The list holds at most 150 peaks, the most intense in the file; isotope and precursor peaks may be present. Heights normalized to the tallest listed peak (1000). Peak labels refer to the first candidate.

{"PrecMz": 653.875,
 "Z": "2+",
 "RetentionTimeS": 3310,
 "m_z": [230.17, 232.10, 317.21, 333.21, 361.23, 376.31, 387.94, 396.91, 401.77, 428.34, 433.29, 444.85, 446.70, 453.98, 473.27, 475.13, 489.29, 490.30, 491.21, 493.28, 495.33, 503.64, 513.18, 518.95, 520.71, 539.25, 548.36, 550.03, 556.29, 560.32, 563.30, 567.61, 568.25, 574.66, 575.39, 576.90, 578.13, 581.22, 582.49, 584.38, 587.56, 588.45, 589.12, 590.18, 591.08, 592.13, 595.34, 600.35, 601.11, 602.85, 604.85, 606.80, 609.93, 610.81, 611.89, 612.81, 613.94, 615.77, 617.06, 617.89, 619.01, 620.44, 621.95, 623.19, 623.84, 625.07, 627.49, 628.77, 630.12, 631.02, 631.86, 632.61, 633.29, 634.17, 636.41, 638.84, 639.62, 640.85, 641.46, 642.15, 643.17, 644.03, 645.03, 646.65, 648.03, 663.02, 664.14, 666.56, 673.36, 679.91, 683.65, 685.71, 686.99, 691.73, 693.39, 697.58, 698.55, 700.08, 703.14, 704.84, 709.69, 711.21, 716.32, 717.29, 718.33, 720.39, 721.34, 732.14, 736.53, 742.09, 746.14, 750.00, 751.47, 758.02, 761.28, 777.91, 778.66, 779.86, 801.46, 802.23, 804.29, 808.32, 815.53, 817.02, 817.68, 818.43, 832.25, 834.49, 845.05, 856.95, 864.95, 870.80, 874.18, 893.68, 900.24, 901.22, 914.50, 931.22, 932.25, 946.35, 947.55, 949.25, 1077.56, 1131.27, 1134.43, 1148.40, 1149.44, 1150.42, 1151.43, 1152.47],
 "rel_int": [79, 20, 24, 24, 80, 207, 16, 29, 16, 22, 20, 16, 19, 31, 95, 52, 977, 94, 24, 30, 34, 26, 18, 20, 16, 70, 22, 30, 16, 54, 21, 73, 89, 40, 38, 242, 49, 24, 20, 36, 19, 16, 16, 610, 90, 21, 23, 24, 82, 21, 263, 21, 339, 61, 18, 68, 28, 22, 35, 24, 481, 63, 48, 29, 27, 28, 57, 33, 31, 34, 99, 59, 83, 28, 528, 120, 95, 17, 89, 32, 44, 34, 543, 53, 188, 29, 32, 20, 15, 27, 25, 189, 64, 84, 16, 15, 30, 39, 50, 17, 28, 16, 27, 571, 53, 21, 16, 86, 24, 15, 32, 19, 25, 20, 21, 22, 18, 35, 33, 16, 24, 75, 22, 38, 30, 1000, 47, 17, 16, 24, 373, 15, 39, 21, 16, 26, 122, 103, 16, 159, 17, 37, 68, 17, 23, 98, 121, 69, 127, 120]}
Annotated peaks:
  333.21 a1+
  361.23 b1+
  376.31 y1+
  475.13 b2+
  489.29 y2+
  490.30 y2+ isotope
  590.18 b3+
  591.08 b3+ isotope
  645.03 parent-H2O++
  717.29 y4+
  718.33 y4+ isotope
  818.43 b5+
  914.50 b6-NH3+
  931.22 b6+
  932.25 b6+ isotope
  946.35 y6+
Interpretation: (+229.16)-MNDLDLK(+229.16) (near certain, 98%)
Molecular formula: C51[13C]8H101N11[15N]2O17S
Calculated mass: 1305.7368 Da
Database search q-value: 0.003
From protein: Kinesin-like protein KIF1B (Kif1b, Q60575)
Taxon: Mus musculus
Residues whose order the peaks leave open: L4-D5

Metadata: The sample comes from Mus musculus. Protease: trypsin. How were the ions fragmented? By CID. Low-resolution MS/MS; allow 0.5 m/z on fragment masses.